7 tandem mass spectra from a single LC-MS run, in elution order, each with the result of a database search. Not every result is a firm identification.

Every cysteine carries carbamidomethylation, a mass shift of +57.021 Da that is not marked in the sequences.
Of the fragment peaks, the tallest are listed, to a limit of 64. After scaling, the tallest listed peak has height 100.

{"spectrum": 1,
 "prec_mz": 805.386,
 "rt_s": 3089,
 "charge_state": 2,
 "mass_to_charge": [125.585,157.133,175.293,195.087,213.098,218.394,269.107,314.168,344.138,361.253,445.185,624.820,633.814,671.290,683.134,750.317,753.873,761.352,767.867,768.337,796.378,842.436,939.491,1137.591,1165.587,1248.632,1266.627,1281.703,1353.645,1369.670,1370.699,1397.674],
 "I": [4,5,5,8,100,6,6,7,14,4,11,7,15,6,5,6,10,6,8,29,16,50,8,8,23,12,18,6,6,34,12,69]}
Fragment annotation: a2 (157.13); y2-H2O (195.09); y2 (213.10); internal MH (269.11); b3 (314.17); y3 (344.14); y4 (445.19); b12-H2O^2 (624.82); b12^2 (633.81); y6 (671.29); y7-H2O (750.32); b14^2 (767.87); y7 (768.34); parent-H2O^2 (796.38); b8 (842.44); b9 (939.49); a11 (1137.59); b11 (1165.59); b12-H2O (1248.63); b12 (1266.63); a13 (1369.67); b13 (1397.67)
Best hit: IAEAARTEPPETMHG
Estimated confidence: high
Other candidates: none found
Explained intensity: 88%; Measured neutral mass: 1608.757 Da

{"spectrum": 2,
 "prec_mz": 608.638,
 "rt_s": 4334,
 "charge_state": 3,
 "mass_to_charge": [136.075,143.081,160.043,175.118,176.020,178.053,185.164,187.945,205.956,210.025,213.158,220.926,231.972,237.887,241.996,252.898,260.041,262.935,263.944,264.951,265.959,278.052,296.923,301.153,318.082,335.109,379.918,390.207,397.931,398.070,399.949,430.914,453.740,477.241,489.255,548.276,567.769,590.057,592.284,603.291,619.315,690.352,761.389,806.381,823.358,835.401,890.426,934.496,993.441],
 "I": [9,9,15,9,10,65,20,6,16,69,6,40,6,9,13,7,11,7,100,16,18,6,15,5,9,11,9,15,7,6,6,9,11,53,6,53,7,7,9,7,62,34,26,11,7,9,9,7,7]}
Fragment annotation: no assignments
Best hit: no peptide assigned
Measured neutral mass: 1822.892 Da

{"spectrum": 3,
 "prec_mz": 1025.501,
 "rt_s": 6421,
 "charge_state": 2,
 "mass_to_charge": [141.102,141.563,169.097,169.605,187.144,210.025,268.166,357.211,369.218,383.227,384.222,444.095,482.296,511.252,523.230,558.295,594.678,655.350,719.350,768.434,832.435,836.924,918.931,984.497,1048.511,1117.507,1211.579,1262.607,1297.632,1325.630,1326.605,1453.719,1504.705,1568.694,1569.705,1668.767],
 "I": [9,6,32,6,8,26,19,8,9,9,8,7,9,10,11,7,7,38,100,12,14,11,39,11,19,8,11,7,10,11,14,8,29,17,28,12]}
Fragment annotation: a2 (187.14); internal PAV (268.17); b4 (383.23); b5 (482.30); internal PAVNE (511.25); y4 (523.23); y5-CH4SO (558.30); y6-CH4SO (655.35); y6 (719.35); y7-CH4SO (768.43); y7 (832.44); y9 (1048.51); y10 (1211.58); y11 (1325.63); y13-CH4SO (1504.71); y13 (1568.69); y13 iso1 (1569.71)
Best hit: LTPAVNENYTDIPVSNM(+15.99)R
Estimated confidence: fairly high
Other candidates: none found
Explained intensity: 60%; Measured neutral mass: 2048.987 Da

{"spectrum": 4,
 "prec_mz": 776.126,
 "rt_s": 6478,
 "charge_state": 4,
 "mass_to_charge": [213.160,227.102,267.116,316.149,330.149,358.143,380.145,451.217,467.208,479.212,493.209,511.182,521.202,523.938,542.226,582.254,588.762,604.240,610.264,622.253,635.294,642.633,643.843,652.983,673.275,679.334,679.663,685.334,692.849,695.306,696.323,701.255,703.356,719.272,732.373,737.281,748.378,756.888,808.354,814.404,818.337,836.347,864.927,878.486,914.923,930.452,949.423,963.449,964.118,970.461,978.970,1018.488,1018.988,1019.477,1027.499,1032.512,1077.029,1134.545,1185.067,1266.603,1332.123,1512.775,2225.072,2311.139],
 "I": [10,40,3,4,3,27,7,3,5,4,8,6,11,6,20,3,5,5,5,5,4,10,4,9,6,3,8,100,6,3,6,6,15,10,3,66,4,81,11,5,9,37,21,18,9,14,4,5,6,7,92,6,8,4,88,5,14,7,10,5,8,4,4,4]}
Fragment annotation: b2 (213.16); internal PE (227.10); internal TDV (316.15); internal PMT (330.15); internal PEM (358.14); internal YTD (380.15); internal YTDV (479.21); internal PPMTD (542.23); internal PEMYT (622.25); internal PERHD (635.29); y10^2 (643.84); y16^3 (652.98); y17^3 (685.33); internal PEMYTD (737.28); y12-NH3^2 (748.38); y12^2 (756.89); y13^2 (814.40); y14^2 (864.93); y7 (878.49); y15^2 (930.45); y16-NH3^2 (970.46); y16^2 (978.97); y17-H2O^2 (1018.49); y17-NH3^2 (1018.99); y17^2 (1027.50); y18^2 (1077.03); y19^2 (1134.55); y20^2 (1185.07); y21^2 (1266.60); y22^2 (1332.12); y12 (1512.78)
Best hit: VIPEMYTDVPPMTDPERHDFSNIRNK
Estimated confidence: high
Other candidates: none found
Explained intensity: 75%; Measured neutral mass: 3100.475 Da

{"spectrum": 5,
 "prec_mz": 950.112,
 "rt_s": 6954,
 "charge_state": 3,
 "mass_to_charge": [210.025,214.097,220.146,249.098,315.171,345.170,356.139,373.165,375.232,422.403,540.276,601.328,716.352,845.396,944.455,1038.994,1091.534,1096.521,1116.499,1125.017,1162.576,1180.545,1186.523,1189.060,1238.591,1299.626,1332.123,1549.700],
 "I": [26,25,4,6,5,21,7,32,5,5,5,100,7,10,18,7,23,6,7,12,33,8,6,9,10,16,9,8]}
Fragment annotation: a2 (345.17); b2 (373.17); y3 (375.23); y5 (601.33); y6 (716.35); y7 (845.40); y8 (944.46); y17^2 (1038.99); y9 (1091.53); y18^2 (1096.52); y10 (1162.58); y20-NH3^2 (1180.55); y20^2 (1189.06); y21^2 (1238.59); y11 (1299.63); b12 (1549.70)
Best hit: WWVNADHEFVHQHAFVEDPEVTR
Estimated confidence: high
Other candidates: none found
Explained intensity: 73%; Measured neutral mass: 2847.314 Da

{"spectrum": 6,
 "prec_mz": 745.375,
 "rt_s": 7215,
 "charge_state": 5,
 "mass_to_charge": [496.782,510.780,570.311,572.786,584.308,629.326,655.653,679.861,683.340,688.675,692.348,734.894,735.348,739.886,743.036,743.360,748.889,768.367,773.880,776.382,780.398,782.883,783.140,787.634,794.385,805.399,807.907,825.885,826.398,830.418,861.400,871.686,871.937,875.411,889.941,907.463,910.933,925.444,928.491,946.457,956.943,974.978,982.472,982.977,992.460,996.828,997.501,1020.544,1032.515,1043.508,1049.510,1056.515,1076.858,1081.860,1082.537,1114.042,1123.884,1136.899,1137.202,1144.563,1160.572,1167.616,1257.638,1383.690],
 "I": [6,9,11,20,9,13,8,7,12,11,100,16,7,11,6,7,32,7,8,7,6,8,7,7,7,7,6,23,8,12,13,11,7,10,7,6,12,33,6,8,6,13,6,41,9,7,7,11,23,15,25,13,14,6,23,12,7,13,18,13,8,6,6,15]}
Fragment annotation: b9^2 (510.78); b10^2 (584.31); y17^3 (655.65); y12^2 (679.86); b12-H2O^2 (683.34); y18^3 (688.68); b12^2 (692.35); b13-H2O^2 (739.89); y19^3 (743.04); b13^2 (748.89); b14^2 (830.42); y15^2 (889.94); b8 (907.46); y25^3 (982.47); y17^2 (982.98); b25^3 (996.83); b9 (1020.54); y18^2 (1032.52); b27^3 (1049.51); b28^3 (1082.54); y19^2 (1114.04); b29^3 (1136.90); b30^3 (1160.57); b10 (1167.62); b12 (1383.69)
Best hit: (-17.03)-QKPTPRSELFTDIYVGEQYEHRTTQGTVYAKP
Estimated confidence: fairly high
Other candidates: none found
Explained intensity: 51%; Measured neutral mass: 3721.839 Da

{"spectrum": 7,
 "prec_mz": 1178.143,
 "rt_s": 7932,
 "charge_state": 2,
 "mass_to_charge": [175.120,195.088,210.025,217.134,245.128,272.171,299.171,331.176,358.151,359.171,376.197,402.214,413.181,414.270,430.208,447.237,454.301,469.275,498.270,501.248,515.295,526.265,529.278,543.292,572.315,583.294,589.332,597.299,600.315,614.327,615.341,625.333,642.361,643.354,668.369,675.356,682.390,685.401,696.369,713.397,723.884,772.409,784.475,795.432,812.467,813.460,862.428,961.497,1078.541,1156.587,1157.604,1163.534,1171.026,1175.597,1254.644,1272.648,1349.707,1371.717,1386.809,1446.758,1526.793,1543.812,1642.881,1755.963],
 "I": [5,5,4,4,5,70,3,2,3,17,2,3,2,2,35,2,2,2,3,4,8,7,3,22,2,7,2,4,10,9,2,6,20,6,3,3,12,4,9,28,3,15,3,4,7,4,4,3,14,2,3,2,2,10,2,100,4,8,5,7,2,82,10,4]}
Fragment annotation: y1 (175.12); internal PF-CO (217.13); internal PF (245.13); y2 (272.17); internal NAI (299.17); internal PFN (359.17); internal PFNA (430.21); b5 (529.28); internal PFNAI (543.29); b6-NH3 (583.29); internal PPPPSI (589.33); b6 (600.32); internal PFNAIV (642.36); y13^2 (675.36); y6 (682.39); a7 (685.40); b7-NH3 (696.37); b7 (713.40); y14^2 (723.88); y15^2 (772.41); a8 (784.48); b8 (812.47); y13 (1349.71); y14 (1446.76); y15-NH3 (1526.79); y15 (1543.81); y16 (1642.88); y17 (1755.96)
Best hit: AVPFNAIVPPPPSIGTDVPVDPR
Estimated confidence: fairly high
Other candidates: none found
Explained intensity: 62%; Measured neutral mass: 2354.271 Da

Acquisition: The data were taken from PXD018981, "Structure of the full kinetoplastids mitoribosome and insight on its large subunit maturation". Species listed for the study: Leishmania tarentolae and Trypanosoma cruzi cruzi. Digestion: trypsin. The spectra were recorded on Q Exactive.